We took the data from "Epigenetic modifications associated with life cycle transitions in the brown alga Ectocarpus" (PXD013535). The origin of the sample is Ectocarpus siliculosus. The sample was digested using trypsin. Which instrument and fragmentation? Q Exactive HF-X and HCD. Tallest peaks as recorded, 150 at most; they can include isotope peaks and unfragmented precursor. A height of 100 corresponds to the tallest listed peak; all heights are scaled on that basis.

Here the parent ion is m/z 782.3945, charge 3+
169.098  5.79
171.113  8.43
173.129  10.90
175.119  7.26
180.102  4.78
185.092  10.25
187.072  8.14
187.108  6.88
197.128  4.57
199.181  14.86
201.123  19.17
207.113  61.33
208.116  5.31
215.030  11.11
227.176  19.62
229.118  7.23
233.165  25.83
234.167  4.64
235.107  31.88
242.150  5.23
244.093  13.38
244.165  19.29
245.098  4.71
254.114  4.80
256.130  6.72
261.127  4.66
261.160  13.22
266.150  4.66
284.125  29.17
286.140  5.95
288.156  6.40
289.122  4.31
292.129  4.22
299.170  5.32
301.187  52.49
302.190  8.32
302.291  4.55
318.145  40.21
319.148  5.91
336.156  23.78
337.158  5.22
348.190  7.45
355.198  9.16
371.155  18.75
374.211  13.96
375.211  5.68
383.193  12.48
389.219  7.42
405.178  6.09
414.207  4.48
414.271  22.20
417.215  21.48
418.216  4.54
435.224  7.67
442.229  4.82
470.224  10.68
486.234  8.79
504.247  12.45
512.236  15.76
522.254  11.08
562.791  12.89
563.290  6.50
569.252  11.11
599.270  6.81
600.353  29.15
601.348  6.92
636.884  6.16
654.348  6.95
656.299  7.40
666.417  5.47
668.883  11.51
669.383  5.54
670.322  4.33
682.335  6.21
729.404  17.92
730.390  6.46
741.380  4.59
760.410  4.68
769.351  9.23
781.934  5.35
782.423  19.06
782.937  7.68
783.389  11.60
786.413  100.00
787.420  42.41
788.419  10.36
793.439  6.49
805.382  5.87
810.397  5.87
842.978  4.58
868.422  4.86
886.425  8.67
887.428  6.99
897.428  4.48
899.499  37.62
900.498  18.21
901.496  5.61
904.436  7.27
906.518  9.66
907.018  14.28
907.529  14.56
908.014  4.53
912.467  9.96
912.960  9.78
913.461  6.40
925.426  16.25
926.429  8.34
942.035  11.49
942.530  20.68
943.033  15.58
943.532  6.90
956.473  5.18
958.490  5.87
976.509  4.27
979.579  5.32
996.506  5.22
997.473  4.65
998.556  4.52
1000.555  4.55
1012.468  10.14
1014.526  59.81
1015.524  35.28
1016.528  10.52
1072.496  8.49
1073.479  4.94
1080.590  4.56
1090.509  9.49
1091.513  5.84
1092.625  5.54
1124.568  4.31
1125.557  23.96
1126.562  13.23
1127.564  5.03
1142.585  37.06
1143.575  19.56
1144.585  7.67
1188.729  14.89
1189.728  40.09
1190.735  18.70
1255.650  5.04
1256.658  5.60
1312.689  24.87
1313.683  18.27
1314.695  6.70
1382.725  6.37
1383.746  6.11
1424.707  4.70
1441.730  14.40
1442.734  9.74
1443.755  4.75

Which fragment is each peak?
244.165 is y(2), 301.187 is y(3), 414.271 is y(4), 600.353 is y(5), 786.413 is y(7), 899.499 is y(8), 1014.526 is y(9), 1142.585 is y(10), 1312.689 is y(12), 1441.730 is y(13), 912.467 is y(17)(2+), 235.107 is b(2), 336.156 is b(3), 435.224 is b(4), 522.254 is b(5), 805.382 is b(8), 904.436 is b(9), 1090.509 is b(11), 996.506 is y(9)-H2O, 1124.568 is y(10)-H2O, 1125.557 is y(10)-NH3, 562.791 is y(10)-H2O(2+), 1424.707 is y(13)-NH3, 318.145 is b(3)-H2O, 417.215 is b(4)-H2O, 504.247 is b(5)-H2O, 886.425 is b(9)-H2O, 1072.496 is b(11)-H2O, 207.113 is a(2), 169.098 is internal PA, 171.113 is internal GL, 173.129 is internal TV-CO, 185.092 is internal SP, 187.072 is internal AD, 187.108 is internal VS, 201.123 is internal TV, 229.118 is internal VE, 242.150 is internal LQ, 244.093 is internal QD, 256.130 is internal SPA, 284.125 is internal PAD, 286.140 is internal ADV, 288.156 is internal TVS, 299.170 is internal GLQ, 348.190 is internal FTV, 355.198 is internal VSPA, 371.155 is internal SPAD, 383.193 is internal PADV, 486.234 is internal LGEW, 512.236 is internal PADVE, 208.116 is a(2) M+1, 245.098 is internal QD M+1, 302.190 is y(3) M+1, 319.148 is b(3)-H2O M+1, 337.158 is b(3) M+1, 418.216 is b(4)-H2O M+1, 563.290 is y(10)-H2O(2+) M+1, 787.420 is y(7) M+1, 788.419 is y(7) M+2, 887.428 is b(9)-H2O M+1, 900.498 is y(8) M+1, 901.496 is y(8) M+2, 1015.524 is y(9) M+1, 1016.528 is y(9) M+2, 1091.513 is b(11) M+1, 1126.562 is y(10)-NH3 M+1, 1127.564 is y(10)-NH3 M+2, 1313.683 is y(12) M+1, 1314.695 is y(12) M+2, 1442.734 is y(13) M+1

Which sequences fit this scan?
SFTVSPADVEGLQDLGEWLGPK
Match confidence: 99%
Competing matches: n/a

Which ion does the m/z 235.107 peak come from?
What appears at m/z 235.107 is b(2), namely the first 2 residues (SF), charge 1+.

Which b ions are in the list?
b2, b3, b4, b5, b8, b9 and b11.